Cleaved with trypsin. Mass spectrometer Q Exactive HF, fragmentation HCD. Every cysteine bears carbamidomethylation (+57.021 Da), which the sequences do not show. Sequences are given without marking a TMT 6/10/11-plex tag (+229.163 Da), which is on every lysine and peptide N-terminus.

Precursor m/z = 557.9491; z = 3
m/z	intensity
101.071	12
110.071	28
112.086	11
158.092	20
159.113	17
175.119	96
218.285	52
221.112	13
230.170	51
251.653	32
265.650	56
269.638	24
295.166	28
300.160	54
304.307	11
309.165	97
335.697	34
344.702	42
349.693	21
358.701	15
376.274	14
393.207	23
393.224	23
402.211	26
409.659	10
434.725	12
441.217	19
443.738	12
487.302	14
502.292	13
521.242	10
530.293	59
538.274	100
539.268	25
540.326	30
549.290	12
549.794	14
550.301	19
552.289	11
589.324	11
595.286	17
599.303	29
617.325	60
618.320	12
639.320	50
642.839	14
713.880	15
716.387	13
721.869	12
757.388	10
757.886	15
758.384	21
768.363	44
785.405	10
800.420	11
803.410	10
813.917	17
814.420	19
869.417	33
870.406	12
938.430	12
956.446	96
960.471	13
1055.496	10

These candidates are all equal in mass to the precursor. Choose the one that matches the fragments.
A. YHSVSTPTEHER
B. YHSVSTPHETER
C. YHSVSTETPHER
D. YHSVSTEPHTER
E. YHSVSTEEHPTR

Option C.

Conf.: 99%
Matched peaks:
110.07	H immonium
112.09	R-NH3 immonium
158.09	y1-NH3
175.12	y1
221.11	y3++
230.17	whole tag
265.65	b2++
269.64	y4++
300.16	b3-H2O++
309.17	b3++
349.69	b4-H2O++
358.70	b4++
393.21	b5-H2O++
402.21	b5++
441.22	y3
443.74	b6-H2O++
502.29	a2
521.24	y4-NH3
530.29	b2
538.27	y4
589.32	a3
599.30	b3-H2O
617.33	b3
639.32	y5
716.39	b4
768.36	y6
785.41	b5-H2O
803.41	b5
869.42	y7
938.43	y8-H2O
956.45	y8
1055.50	y9